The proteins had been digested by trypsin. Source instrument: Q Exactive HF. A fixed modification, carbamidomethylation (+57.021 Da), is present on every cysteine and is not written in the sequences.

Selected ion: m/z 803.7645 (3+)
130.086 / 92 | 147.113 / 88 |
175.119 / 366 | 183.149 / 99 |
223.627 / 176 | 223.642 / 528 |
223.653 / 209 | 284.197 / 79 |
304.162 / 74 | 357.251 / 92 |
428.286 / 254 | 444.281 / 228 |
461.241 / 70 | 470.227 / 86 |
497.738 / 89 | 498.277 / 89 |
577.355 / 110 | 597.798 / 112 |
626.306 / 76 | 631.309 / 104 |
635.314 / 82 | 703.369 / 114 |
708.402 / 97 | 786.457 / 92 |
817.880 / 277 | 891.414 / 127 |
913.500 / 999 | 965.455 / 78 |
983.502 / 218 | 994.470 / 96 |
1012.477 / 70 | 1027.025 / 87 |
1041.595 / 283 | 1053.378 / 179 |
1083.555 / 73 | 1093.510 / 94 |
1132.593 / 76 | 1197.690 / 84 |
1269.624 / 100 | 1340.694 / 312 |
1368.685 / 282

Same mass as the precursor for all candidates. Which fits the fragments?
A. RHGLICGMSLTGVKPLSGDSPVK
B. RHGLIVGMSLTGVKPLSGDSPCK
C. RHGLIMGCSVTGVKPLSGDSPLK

Answer: C, RHGLIMGCSVTGVKPLSGDSPLK. b and y ions matched in the spectrum: 3 for A, 2 for B and 15 for C.

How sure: 0.99
Peak annotations: y1-NH3 at 130.086 | y1 at 147.113 | int(GLI) at 284.197 | y3 at 357.251 | y4 at 444.281 | int(PLSGD) at 470.227 | b9-H2O++ at 497.738 | b5 at 577.355 | b11-H2O++ at 597.798 | b12-H2O++ at 626.306 | b12++ at 635.314 | y7 at 703.369 | b6 at 708.402 | y9 at 913.500 | b19++ at 983.502 | b9-H2O at 994.470 | b9 at 1012.477 | b20++ at 1027.025 | y10 at 1041.595 | y12 at 1197.690 | b12 at 1269.624 | a13 at 1340.694 | b13 at 1368.685